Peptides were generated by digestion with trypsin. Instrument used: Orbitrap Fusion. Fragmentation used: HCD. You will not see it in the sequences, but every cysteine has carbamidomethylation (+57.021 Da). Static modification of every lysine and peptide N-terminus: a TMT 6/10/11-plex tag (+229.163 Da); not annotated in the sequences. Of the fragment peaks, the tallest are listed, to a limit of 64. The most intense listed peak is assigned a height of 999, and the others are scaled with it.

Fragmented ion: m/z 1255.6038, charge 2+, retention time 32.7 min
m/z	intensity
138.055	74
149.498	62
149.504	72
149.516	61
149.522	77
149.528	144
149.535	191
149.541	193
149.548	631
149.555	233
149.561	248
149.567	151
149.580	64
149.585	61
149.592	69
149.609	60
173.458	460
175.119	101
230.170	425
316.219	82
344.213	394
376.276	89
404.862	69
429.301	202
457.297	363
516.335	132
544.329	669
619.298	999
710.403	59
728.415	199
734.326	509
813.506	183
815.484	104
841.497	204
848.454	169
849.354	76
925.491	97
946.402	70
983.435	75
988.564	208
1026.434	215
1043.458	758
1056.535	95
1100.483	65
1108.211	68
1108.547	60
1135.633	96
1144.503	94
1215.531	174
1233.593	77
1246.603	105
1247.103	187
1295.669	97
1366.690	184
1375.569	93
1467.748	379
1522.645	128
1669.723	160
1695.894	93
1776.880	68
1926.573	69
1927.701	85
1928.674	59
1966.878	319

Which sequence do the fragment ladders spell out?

Taking the precursor at m/z 1255.6038 with its charge of 2+, we get a neutral mass of 2509.193 Da.

Beginning at water plus a proton (19.018), read the y ions from the C-terminus:
y1 175.119: +156.101 = R
y ion 619.298: +444.179 = residues not identified by this step
y ion 734.326: +115.028 = D
y ion 849.354: +115.028 = D
y ion 946.402: +97.048 = P
y ion 1043.458: +97.056 = P
y ion 1144.503: +101.045 = T
y ion 1215.531: +71.028 = A
y ion 1375.569: +160.038 = C(+57.02)
y ion 1522.645: +147.076 = F
y ion 1669.723: +147.078 = F
y ion 1966.878: +297.155 = residues not identified by this step
From the end of the y ladder to the whole peptide (MH+): 543.32 = residues not identified by this step

The b-ion series, read from the N-terminus, with a start of 1.007 (one proton):
b1 344.213: +343.206 = N with the terminal +229.16
b2 457.297: +113.084 = L/I
b3 544.329: +87.032 = S
b5 728.415: +184.086 = tentatively P + S, order unknown
b6 841.497: +113.082 = L/I
b7 988.564: +147.067 = F
b8 1135.633: +147.069 = F
b9 1295.669: +160.036 = C(+57.02)
b10 1366.690: +71.021 = A
b11 1467.748: +101.058 = T
b ion 1776.880: +309.132 = residues not identified by this step

These singly charged ions give only part of the sequence: NLS[184.086 Da]LFFCATPPDD[444.179 Da]R. Mass does not tell L from I, so L stands for either.

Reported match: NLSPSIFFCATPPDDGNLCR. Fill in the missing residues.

PS accounts for the 184.086 gap (calc. 184.085).
GNLC(+57.02) accounts for the 444.179 gap (calc. 444.179).
Calculated mass 2509.193 Da; observed 2509.193 Da.

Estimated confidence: 99%
Peak annotations: 175.119 -> y1+ | 230.170 -> intact tag | 316.219 -> a1+ | 344.213 -> b1+ | 429.301 -> a2+ | 457.297 -> b2+ | 516.335 -> a3+ | 544.329 -> b3+ | 619.298 -> y5+ | 710.403 -> b5-H2O+ | 728.415 -> b5+ | 734.326 -> y6+ | 813.506 -> a6+ | 841.497 -> b6+ | 849.354 -> y7+ | 946.402 -> y8+ | 988.564 -> b7+ | 1026.434 -> y9-NH3+ | 1043.458 -> y9+ | 1135.633 -> b8+ | 1144.503 -> y10+ | 1215.531 -> y11+ | 1246.603 -> p-H2O++ | 1247.103 -> p-H2O++ M+1 | 1295.669 -> b9+ | 1366.690 -> b10+ | 1375.569 -> y12+ | 1467.748 -> b11+ | 1522.645 -> y13+ | 1669.723 -> y14+ | 1776.880 -> b14+ | 1966.878 -> y17+